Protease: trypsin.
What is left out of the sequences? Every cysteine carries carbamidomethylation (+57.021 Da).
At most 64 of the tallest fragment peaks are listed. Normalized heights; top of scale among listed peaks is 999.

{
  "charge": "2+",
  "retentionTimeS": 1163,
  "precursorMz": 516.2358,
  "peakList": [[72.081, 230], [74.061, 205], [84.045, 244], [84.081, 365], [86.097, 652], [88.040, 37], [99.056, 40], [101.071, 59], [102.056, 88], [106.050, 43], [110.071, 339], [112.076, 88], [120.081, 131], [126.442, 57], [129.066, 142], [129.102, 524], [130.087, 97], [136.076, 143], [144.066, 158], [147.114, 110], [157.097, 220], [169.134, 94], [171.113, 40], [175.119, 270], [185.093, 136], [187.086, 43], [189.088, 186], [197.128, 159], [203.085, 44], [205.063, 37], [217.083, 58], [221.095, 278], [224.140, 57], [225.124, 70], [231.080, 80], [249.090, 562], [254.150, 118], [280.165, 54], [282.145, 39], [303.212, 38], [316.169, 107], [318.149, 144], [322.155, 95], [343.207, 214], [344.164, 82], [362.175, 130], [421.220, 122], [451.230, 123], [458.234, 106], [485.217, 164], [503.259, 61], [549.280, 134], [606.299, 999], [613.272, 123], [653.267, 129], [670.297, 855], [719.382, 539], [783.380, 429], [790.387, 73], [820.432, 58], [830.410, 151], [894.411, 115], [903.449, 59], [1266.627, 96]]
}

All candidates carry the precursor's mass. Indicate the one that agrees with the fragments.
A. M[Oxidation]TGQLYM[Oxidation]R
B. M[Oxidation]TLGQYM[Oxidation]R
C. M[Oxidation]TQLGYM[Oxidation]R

The answer is B, M[Oxidation]TLGQYM[Oxidation]R. b and y ions with a match: 5 for A, 8 for B and 5 for C.

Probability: 99%
Annotated peaks: y1 (175.12) | y2 (322.16) | y3 (485.22) | y4 (613.27) | y5 (670.30) | y6 (783.38) | b2 (249.09) | b3 (362.18) | y3-CH4SO (421.22) | y4-CH4SO (549.28) | y5-CH4SO (606.30) | y5-NH3 (653.27) | y6-CH4SO (719.38) | y7-CH4SO (820.43) | b2-CH4SO (185.09) | b2-H2O (231.08) | b3-H2O (344.16) | a2 (221.10) | immonium T (74.06) | immonium Q-NH3 (84.05) | immonium L/I (86.10) | immonium Q (101.07) | immonium Y (136.08)